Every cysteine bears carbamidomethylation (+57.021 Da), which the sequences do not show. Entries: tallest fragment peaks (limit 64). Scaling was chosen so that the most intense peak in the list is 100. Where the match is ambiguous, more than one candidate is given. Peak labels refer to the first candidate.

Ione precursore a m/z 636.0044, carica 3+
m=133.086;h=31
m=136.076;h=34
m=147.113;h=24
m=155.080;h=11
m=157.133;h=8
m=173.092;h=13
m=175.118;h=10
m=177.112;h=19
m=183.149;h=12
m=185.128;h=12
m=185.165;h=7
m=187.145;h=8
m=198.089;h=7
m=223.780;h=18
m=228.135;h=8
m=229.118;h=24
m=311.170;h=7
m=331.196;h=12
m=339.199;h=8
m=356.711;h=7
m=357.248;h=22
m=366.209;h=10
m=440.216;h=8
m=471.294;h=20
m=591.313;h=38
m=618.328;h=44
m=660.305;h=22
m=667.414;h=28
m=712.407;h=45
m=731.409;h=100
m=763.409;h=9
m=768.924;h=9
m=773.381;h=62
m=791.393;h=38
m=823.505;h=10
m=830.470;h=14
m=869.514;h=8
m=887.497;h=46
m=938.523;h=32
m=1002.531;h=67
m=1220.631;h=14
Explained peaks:
| m/z | ion |
|---|---|
| 147.113 | y1 +K |
| 357.248 | y3 +PL |
| 471.294 | y4 +N |
| 618.328 | y5 +M[+15.9949] |
| 731.409 | y6 +I |
| 366.209 | y6(2+) |
| 830.470 | y7 +V |
| 887.497 | y8 +G |
| 1002.531 | y9 +D |
| 791.393 | b7 |
| 667.414 | y6-CH4SO |
| 823.505 | y8-CH4SO |
| 938.523 | y9-CH4SO |
| 311.170 | b3-H2O |
| 440.216 | b4-H2O |
| 660.305 | b6-H2O |
| 773.381 | b7-H2O |
| 173.092 | a2 |
| 229.118 | int ID |
| 136.076 | imm Y |
Proposed sequence: EAKEYGLIDGVIM[+15.9949]NPLK (prob. 0.99)
Calculated monoisotopic mass: 1904.9918 Da
Precursor error: -0.2 ppm
Intensity explained: 68%
Bonds covered: 9 of 16
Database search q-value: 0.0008

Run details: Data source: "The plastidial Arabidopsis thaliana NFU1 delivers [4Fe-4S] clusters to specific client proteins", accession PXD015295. The sample comes from Arabidopsis thaliana. Recorded for this sample: material: seedlings; time: 14 days; extract: anti-GFP co-immunoprecipitate. The protease here was trypsin. The mass spectrometer was Q Exactive. These are deconvoluted peaks, so an ion of higher charge, the precursor included, can appear at its 1+ m/z.